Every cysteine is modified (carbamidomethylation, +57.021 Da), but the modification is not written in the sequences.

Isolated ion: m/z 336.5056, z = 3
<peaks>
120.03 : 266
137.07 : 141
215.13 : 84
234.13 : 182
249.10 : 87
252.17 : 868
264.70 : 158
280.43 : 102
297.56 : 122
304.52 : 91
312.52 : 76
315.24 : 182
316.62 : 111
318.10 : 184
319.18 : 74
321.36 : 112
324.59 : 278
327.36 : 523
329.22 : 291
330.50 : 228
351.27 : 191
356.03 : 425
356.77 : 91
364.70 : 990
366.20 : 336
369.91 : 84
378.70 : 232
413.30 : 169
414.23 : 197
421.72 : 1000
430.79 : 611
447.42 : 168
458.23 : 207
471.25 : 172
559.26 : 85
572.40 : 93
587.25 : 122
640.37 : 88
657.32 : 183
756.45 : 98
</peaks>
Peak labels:
y2	252.17
y7(2+)	430.79
y6(2+)	366.20
b5(2+)	329.22
imm(F)	120.03
b6(2+)	378.70
b3	414.23
y3	351.27
b5	657.32
y2-H2O	234.13
b4(2+)	264.70
y1-H2O	137.07
y5(2+)	297.56
b6	756.45
a2	249.10
b6-H2O(2+)	369.91
Assignment: FEHNEVPK(+8) 0.99
Modified residues: a heavy SILAC label on K8
Matched intensity: 42%
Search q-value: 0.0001
Protein's organism: Staphylococcus aureus
Order not shown by the fragments: P7-K8

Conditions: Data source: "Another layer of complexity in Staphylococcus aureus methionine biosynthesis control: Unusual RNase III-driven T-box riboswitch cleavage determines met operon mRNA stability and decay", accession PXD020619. The sample under study is from Staphylococcus aureus subsp. aureus str. Newman. Protease: trypsin. The spectra were recorded with CID fragmentation. Fragment m/z values are accurate only to about 0.5.